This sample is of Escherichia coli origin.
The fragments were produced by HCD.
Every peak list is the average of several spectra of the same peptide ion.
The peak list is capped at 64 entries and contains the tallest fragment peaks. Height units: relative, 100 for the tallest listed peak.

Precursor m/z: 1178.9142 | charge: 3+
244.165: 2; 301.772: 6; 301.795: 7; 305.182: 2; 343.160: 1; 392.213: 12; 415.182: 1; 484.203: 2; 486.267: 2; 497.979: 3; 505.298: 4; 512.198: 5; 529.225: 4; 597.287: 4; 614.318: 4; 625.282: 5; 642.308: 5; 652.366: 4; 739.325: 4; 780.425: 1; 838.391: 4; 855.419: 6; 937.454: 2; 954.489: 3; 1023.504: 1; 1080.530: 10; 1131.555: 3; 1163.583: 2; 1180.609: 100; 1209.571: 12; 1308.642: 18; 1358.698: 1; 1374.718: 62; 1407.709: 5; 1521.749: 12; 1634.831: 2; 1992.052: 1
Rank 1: AAHC[Carbamidomethyl]YKSGIQVRLGEDN[Deamidated]INVVEGNEQFISASK
Match confidence: 0.80
Other possibilities: AAHC[Carbamidomethyl]YKSGIQVRLGEDNIN[Deamidated]VVEGNEQFISASK (0.05)
Peaks accounted for, assuming the first: 305.18 (y3), 343.16 (internal-N[Deamidated]IN), 392.21 (y4), 415.18 (internal-LGED), 505.30 (y5), 652.37 (y6), 780.43 (y7), 1023.50 (y9), 1080.53 (y10), 1131.56 (y30+++), 1163.58 (b21++), 1209.57 (y11), 1308.64 (y12), 1407.71 (y13), 1521.75 (y14), 1634.83 (y15)